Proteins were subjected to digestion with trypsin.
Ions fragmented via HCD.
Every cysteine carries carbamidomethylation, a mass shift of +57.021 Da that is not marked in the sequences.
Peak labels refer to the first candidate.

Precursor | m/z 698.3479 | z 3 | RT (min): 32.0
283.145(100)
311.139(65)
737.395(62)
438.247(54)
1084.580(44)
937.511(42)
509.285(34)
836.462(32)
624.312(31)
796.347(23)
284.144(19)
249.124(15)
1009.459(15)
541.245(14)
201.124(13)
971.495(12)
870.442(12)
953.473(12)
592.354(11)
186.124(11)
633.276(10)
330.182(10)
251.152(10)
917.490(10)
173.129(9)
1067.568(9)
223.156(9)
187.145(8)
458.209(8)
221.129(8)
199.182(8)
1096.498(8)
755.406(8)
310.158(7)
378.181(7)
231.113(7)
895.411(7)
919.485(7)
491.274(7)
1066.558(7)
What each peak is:
633.276 y5
796.347 y6 +Y
895.411 y7 +V
1009.459 y8 +N
251.152 b2 +HI
592.354 b5 +LLD
755.406 b6 +Y
870.442 b7 +D
971.495 b8 +T
1084.580 b9 +L
737.395 b6-H2O
953.473 b8-H2O
1066.558 b9-H2O
223.156 a2
1067.568 b9-H2O isotope
Peptide: HILLDYDTLNVYNENEK (99%)
Calculated mass: 2092.0113 Da
Error: +5.0 ppm
Intensity explained: 32%
Cleavages seen: 9 of 16
Order not shown by the fragments: H1-I2, L3-D5, N13-K17
Probable co-eluting peptide: YFFTVIDAPGHK, 2+, precursor 697.86. Ions: b2 311.139, y4 438.247, b3 458.209, y5 509.285, y6 624.312, y8 836.462, y9 937.511